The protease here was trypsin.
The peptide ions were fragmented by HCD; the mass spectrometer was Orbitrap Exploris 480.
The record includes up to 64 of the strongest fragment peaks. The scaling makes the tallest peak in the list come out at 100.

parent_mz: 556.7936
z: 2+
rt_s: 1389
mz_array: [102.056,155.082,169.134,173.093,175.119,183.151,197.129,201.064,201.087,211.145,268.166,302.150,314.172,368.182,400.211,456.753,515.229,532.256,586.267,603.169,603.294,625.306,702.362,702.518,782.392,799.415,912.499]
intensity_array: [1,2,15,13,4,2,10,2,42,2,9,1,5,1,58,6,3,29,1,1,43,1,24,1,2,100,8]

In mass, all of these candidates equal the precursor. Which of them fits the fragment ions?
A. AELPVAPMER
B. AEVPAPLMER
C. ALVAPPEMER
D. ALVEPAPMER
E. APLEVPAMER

The answer is A.

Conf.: almost certain, 99%
Assignments:
y(1) 175.12
y(4) 532.26
y(5) 603.29
y(5) 2+ 302.15
y(6) 702.36
y(7) 799.42
y(7) 2+ 400.21
y(8) 912.50
y(8) 2+ 456.75
b(2) 201.09
b(3) 314.17
y(4)-NH3 515.23
y(5)-NH3 586.27
y(7)-NH3 782.39
a(2) 173.09
int PV-CO 169.13
int LP-CO 183.15
int PV 197.13
int LP 211.15
int PVA 268.17
int PVAPME 625.31
Imm-E 102.06